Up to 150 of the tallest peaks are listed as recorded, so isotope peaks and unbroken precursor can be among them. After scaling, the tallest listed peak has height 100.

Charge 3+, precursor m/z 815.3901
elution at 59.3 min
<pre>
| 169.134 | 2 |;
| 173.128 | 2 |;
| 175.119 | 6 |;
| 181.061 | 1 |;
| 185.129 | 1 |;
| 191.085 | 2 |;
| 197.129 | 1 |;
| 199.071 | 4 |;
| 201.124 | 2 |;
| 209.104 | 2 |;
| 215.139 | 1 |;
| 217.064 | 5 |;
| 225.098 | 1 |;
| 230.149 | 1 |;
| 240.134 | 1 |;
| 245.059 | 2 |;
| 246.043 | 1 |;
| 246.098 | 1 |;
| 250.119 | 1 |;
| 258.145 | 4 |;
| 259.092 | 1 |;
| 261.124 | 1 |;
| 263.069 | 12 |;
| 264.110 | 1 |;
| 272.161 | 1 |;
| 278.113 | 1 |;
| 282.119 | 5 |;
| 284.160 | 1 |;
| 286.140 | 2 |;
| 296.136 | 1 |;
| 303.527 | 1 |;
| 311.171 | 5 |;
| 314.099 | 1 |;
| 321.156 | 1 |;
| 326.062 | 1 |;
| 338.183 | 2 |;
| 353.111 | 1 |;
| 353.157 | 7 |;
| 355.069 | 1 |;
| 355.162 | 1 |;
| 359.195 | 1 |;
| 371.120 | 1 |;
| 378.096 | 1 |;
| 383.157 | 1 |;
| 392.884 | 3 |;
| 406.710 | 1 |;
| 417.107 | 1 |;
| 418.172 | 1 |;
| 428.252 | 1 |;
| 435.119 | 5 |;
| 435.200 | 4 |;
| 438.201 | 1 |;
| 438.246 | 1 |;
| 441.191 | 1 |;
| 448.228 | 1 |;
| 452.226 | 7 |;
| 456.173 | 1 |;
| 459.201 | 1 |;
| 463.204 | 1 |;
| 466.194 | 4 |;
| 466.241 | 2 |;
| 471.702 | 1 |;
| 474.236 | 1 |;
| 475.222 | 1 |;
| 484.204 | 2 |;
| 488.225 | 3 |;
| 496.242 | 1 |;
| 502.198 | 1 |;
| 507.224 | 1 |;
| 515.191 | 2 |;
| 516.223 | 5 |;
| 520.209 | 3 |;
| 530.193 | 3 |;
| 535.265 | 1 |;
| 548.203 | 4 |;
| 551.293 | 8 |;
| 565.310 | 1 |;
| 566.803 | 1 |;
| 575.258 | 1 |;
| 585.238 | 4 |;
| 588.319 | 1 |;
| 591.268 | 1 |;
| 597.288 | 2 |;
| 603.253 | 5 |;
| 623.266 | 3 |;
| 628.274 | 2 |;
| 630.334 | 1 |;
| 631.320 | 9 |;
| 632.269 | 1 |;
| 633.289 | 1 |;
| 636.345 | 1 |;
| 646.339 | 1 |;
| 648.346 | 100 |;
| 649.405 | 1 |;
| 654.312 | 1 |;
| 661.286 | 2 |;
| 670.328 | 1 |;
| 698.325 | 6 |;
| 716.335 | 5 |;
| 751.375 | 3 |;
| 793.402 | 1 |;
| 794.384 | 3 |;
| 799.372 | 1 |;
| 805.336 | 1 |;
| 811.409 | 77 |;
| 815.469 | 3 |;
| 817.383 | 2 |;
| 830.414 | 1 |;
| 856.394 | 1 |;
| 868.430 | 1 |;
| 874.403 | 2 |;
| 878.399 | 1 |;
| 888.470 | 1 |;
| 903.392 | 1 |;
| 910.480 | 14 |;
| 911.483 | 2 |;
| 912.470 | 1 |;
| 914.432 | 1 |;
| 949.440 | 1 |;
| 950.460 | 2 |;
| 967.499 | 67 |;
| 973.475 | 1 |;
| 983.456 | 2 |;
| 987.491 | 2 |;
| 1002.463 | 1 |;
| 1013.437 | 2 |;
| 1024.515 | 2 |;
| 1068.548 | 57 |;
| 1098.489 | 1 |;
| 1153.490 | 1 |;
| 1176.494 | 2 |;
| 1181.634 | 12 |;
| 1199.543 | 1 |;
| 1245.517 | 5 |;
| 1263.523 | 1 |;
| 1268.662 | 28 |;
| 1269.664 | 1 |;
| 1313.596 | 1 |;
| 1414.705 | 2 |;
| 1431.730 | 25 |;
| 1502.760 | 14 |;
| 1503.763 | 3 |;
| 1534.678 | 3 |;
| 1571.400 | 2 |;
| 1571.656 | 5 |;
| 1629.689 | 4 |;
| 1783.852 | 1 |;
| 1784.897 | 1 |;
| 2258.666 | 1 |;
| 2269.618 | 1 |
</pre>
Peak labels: {"648.346": "y5", "811.409": "y6", "967.499": "y8", "1068.548": "y9", "1268.662": "y11", "1431.730": "y12", "1502.760": "y13", "910.480": "y7", "1181.634": "y10", "263.069": "b2", "631.320": "y5-NH3", "551.293": "y4", "353.157": "GSHA internal", "452.226": "y3", "175.119": "y1", "1245.517": "b12-H2O", "311.171": "PVN internal", "282.119": "GSH internal", "435.119": "b4", "199.071": "b2-CH4SO", "258.145": "IGS internal", "435.200": "y3-NH3", "548.203": "b5", "520.209": "a5", "530.193": "b5-H2O", "623.266": "b12-H2O^2", "1534.678": "b15", "794.384": "y6-NH3", "1503.763": "y13+i", "484.204": "b5-CH4SO", "169.134": "PV-CO internal", "173.128": "SL-CO internal", "338.183": "y2", "245.059": "b2-H2O", "597.288": "b6-CH4SO", "286.140": "N(+0.98)GL internal", "201.124": "SL internal", "661.286": "b6", "1176.494": "b11", "911.483": "y7+i", "209.104": "HA internal", "1013.437": "b10", "817.383": "b16^2", "1414.705": "y12-NH3", "378.096": "b3", "1269.664": "y11+i", "1263.523": "b12", "878.399": "b9-CH4SO", "215.139": "LT internal", "417.107": "b4-H2O", "261.124": "YP internal", "321.156": "y2-NH3", "296.136": "SHA internal", "264.110": "GSH-H2O internal", "805.336": "b8", "949.440": "b10-CH4SO", "197.129": "PV internal", "633.289": "a6", "250.119": "NY-CO internal", "240.134": "IGS-H2O internal", "474.236": "YPVN internal", "371.120": "b4-CH4SO", "225.098": "SH internal", "507.224": "b10^2", "654.312": "b7-CH4SO", "459.201": "SHAY internal", "471.702": "b9^2", "272.161": "LTG internal", "359.195": "SLTG internal", "632.269": "b12^2", "314.099": "b3-CH4SO", "278.113": "NY internal"}
Peptide: M(+15.99)DN(+0.98)GLIGSHAYSLTGVYPVNYR
ID confidence: 99%
Formula: C108H162N28O35S
Bonds covered: 19 of 21
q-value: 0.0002
Order not shown by the fragments: M1-D2, G7-S8

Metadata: The material is from Schistosoma mansoni. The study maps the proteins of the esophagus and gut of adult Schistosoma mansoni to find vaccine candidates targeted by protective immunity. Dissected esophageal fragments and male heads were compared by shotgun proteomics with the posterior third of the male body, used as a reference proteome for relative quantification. Digestion was done with trypsin.